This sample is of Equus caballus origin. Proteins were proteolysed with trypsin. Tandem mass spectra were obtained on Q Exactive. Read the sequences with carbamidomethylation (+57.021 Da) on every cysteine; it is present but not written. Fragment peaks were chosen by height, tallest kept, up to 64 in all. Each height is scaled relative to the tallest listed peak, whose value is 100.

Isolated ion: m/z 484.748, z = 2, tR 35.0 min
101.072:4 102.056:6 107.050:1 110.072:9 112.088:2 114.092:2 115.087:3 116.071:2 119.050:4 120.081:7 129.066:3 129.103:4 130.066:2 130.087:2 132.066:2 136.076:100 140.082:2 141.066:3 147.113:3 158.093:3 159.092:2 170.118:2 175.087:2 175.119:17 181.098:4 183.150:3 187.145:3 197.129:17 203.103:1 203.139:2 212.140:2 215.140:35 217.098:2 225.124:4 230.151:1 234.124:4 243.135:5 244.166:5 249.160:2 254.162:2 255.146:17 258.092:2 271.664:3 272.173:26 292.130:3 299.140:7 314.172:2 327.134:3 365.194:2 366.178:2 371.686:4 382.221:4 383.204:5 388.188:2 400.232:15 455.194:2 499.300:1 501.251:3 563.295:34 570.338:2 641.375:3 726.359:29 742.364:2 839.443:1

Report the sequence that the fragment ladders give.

A neutral mass of 967.481 Da follows from the precursor at m/z 484.748 with charge 2+.

y ions: C-terminus first, starting mass water plus a proton (19.018):
y1 175.119: +156.101 = R
y2 272.173: +97.054 = P
y3 400.232: +128.059 = Q
y4 563.295: +163.063 = Y
y5 726.359: +163.064 = Y
y6 839.443: +113.084 = L/I
Subtracting the last y ion from MH+: 129.05 = E

Sequence matched: ELYYQPR (theoretical mass 967.476 Da). These steps cannot tell L from I.

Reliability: 0.99
Interpreted peaks:
immonium Y	136.076
a(2)	215.140
y(4)	563.295
y(5)	726.359
y(2)	272.173
y(2)-NH3	255.146
y(1)	175.119
y(3)	400.232
int YY-CO	299.140
a(1)	102.056
b(2)	243.135
y(3)-NH3	383.204
immonium Q	101.072
b(2)-H2O	225.124
y(3)-H2O	382.221
int YQ	292.130
y(1)-NH3	158.093
int YY	327.134
immonium R-NH3	112.088
int YYQ	455.194
y(2)-H2O	254.162
b(3)-H2O	388.188
y(6)	839.443